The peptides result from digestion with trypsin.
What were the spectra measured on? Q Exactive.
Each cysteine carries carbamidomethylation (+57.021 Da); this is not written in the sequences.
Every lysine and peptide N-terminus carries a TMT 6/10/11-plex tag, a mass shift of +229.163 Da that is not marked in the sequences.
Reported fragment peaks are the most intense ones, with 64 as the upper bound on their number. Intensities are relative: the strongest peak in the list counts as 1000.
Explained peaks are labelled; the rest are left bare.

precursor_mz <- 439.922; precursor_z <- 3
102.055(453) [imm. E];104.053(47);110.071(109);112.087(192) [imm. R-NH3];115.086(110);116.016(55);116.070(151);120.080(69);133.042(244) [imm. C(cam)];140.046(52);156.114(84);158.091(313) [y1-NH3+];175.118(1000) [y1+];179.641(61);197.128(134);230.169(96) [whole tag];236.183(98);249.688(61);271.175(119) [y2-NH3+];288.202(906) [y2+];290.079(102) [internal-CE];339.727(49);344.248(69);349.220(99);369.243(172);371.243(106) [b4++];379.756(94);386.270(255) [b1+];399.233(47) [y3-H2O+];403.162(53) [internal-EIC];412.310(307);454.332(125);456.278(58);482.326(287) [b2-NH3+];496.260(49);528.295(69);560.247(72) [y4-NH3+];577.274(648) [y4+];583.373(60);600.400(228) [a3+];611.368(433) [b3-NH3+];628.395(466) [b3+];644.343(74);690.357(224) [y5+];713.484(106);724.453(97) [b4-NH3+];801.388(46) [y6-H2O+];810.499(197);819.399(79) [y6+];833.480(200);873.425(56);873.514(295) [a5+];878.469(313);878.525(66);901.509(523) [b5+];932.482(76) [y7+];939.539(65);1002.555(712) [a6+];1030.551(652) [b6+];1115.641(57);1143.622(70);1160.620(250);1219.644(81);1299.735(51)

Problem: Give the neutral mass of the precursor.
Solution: The m/z less the proton mass (1.00728), all multiplied by 3, is 1316.744 Da.

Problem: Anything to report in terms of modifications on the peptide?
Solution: Negative.

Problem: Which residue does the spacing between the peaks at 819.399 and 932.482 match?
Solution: The spacing of 113.083 matches leucine or isoleucine (L/I), whose residue mass is 113.084.

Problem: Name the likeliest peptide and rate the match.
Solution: RIEICELR
Match probability: 99%